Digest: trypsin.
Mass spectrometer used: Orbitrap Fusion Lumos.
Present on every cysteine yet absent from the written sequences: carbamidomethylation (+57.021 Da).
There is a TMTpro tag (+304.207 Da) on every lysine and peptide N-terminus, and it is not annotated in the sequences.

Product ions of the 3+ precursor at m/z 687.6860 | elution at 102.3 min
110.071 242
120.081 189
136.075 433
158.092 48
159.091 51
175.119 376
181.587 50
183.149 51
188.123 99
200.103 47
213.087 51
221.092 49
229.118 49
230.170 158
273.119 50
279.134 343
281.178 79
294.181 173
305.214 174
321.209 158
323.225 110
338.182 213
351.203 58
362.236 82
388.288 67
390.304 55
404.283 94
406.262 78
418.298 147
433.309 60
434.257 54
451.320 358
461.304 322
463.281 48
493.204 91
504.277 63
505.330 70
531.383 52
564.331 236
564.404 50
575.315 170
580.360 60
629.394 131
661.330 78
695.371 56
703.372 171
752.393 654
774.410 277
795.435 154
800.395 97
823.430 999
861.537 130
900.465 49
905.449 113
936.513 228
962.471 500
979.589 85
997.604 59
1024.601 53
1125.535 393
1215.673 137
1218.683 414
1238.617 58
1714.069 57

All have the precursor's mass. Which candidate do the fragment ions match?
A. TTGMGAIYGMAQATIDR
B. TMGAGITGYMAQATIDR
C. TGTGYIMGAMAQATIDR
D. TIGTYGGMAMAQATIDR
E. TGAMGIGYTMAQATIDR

The peptide is TTGMGAIYGMAQATIDR (A). Ion types: b and y; matched: 15 for A, 9 for B, 9 for C, 7 for D and 8 for E.

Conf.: very high, 99%
Identified fragments: 136.075: Y immonium | 158.092: y1-NH3 | 175.119: y1 | 200.103: int. AQ | 221.092: int. YG | 229.118: int. ID | 273.119: y2-NH3 | 305.214: tag ion | 406.262: b1 | 504.277: y4 | 564.331: b3 | 575.315: y5 | 695.371: b4 | 703.372: y6 | 752.393: b5 | 774.410: y7 | 795.435: a6 | 823.430: b6 | 905.449: y8 | 936.513: b7 | 962.471: y9 | 1125.535: y10 | 1238.617: y11